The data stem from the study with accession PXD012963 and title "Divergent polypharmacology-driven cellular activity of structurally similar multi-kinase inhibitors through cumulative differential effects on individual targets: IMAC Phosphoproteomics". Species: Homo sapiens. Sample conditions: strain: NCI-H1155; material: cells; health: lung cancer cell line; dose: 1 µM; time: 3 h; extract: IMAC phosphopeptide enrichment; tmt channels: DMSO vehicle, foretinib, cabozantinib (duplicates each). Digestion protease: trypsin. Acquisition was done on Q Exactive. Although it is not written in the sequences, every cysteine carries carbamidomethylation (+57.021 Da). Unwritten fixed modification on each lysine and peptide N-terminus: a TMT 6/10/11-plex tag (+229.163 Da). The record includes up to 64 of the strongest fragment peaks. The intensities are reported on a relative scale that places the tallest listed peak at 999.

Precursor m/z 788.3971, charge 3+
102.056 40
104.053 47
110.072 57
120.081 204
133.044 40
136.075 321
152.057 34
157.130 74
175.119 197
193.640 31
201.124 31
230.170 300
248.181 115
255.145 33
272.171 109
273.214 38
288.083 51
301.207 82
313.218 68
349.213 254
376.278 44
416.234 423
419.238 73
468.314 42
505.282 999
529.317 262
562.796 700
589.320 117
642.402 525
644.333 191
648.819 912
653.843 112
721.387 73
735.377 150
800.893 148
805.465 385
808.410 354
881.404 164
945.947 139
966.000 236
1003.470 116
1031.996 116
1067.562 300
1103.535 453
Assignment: ADILYFDGDDAISYRFPR - very strong, 99%
PTMs: only the fixed ones
Molecular formula: C106[13C]4H160N25[15N]O32
Precursor mass error: -4.3 ppm
Matched intensity: 70%
Bonds covered: 11 of 17
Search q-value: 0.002
From protein: Contactin-associated protein 1 (CNTNAP1, P78357)
Protein's organism: Homo sapiens
Measured neutral mass: 2362.169 Da
Peak identities:
- y1, 175.119
- y2, 272.171
- y3, 419.238
- y8++, 505.282
- y9++, 562.796
- y11++, 648.819
- y17++, 1031.996
- b1, 301.207
- b2, 416.234
- b3, 529.317
- b4, 642.402
- b5, 805.465
- b7, 1067.562
- y2-NH3, 255.145
- y6-NH3, 808.410
- a1, 273.214
- internal IS, 201.124
- internal DGD, 288.083
- F immonium, 120.081
- Y immonium, 136.075
- cleaved tag, 230.170